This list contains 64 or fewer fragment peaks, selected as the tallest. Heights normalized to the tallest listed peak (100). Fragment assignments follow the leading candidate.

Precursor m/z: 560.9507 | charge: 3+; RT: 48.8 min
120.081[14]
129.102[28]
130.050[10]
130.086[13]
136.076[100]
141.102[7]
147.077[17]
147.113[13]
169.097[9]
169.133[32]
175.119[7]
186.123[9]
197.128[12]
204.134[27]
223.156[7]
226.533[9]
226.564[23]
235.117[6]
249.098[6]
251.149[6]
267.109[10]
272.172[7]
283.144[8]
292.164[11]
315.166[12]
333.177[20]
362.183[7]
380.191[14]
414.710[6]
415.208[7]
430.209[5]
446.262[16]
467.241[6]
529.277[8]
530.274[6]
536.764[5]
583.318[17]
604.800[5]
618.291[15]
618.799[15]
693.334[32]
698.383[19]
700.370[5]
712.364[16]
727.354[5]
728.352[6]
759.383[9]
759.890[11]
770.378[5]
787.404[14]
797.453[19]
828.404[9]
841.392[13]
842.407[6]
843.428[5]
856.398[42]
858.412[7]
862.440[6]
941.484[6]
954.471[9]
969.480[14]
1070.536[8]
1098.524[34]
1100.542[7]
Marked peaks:
mz,ion
120.081,immonium F
129.102,y1-H2O
130.086,y1-NH3
136.076,immonium Y
147.113,y1
186.123,y2-H2O
204.134,y2
223.156,internal HI-CO
249.098,internal EH-H2O
251.149,internal HI
267.109,internal EH
283.144,a2
292.164,y5++
315.166,y3-H2O
333.177,y3
362.183,internal IEH-H2O
380.191,internal IEH
446.262,y4
467.241,b3
530.274,internal FRPE
583.318,y5
618.291,b9++
693.334,b5
712.364,y6
759.383,y12++
759.890,y12++ 13C
828.404,a6
856.398,b6
941.484,a7
969.480,b7
1070.536,a8
1098.524,b8
Call: YFRPEYIEHIEGK
Estimated probability: 99%
Other contenders: none in contention
Molecular formula: C79H113N19O22 | Monoisotopic mass: 1679.8308 Da | Mass error: -0.3 ppm | Explained intensity: 64% | Backbone bonds with an ion: 10 of 12 | Protein match: 4Fe-4S dicluster domain-containing protein (CBS1_01715, A0ABX5QUE9) | Precursor neutral mass: 1679.830 Da | Residues whose order the peaks leave open: F2-R3, P4-E5
Probably mixed in: ALRLEDVVSNADKPR, 3+, precursor 561.64. Ions: y1 175.119, y2 272.172, b6 698.383, y6 700.370, y7 787.404, b7 797.453

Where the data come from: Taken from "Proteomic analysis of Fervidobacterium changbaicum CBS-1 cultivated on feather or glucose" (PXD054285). Sample origin: Fervidobacterium changbaicum. Sample details: strain: CBS-1; genome: CP026721. Digestion: trypsin. Mass spectrometer used: Orbitrap Exploris 480.